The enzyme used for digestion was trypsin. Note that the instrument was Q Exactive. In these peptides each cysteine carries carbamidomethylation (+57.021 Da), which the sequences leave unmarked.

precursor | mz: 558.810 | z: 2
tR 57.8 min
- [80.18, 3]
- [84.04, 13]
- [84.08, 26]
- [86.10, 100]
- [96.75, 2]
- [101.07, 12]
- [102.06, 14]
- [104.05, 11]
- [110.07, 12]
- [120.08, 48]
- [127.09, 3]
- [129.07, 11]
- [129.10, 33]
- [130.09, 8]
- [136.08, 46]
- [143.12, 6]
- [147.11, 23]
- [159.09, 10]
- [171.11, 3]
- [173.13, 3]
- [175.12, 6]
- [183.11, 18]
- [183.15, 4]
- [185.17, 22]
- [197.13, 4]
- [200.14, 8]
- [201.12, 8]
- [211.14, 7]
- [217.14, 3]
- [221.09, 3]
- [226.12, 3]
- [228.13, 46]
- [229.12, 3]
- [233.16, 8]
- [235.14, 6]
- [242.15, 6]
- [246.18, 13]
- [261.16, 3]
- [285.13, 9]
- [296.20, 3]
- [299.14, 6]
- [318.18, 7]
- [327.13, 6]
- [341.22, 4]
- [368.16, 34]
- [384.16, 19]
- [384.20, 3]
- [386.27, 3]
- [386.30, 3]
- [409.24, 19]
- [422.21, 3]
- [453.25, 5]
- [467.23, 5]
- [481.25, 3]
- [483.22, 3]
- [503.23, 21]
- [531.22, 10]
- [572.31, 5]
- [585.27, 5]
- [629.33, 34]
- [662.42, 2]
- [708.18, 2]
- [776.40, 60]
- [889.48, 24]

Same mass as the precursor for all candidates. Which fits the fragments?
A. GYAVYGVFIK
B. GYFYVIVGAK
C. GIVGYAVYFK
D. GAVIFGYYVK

Answer: D (GAVIFGYYVK). b and y ion matches: 2 for A, 4 for B, 2 for C and 10 for D.

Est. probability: 99%
Fragment assignments: y1 +K at 147.11, y2 +V at 246.18, y3 +Y at 409.24, y4 +Y at 572.31, y5 +G at 629.33, y6 +F at 776.40, y7 +I at 889.48, b2 +GA at 129.07, b3 +V at 228.13, b4 +I at 341.22, y1-H2O at 129.10, y1-NH3 at 130.09, a2 at 101.07, a3 at 200.14, int. AV-CO at 143.12, int. AV at 171.11, int. GY at 221.09, int. IF-CO at 233.16, int. IF at 261.16, int. YY-CO at 299.14, int. IFG at 318.18, int. YY at 327.13, int. FGY at 368.16, int. GYY at 384.16, int. IFGY at 481.25, int. GYYV at 483.22, int. FGYY at 531.22, imm. K-NH3 at 84.08, imm. L/I at 86.10, imm. F at 120.08, imm. Y at 136.08